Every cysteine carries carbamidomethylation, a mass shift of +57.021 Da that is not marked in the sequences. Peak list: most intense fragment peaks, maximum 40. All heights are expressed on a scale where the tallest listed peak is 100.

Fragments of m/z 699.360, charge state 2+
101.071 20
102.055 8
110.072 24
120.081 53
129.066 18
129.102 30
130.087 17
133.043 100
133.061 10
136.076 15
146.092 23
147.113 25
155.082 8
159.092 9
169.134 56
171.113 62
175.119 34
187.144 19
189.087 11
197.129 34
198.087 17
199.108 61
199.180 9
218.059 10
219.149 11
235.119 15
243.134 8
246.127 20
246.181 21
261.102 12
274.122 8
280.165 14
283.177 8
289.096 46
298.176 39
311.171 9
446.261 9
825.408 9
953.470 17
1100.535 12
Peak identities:
102.055: immonium E
120.081: immonium F
136.076: immonium Y
171.113: a2+
175.119: y1+
199.108: b2+
280.165: b3-H2O+
298.176: b3+
825.408: y7+
953.470: y9+
1100.535: y10+
First choice: TPVFGAATSYVER
Estimated probability: 90%
Elemental formula: C63H96N16O20
Monoisotopic mass: 1396.6987 Da
Explained intensity: 35%
Backbone bonds with an ion: 5 of 12
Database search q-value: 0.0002

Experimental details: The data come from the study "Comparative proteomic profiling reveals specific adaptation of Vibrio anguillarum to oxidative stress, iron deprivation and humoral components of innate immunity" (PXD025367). Species sampled: Vibrio anguillarum. Enzymatic digestion was performed using trypsin. The measurements used Q Exactive as the mass spectrometer and HCD for fragmentation.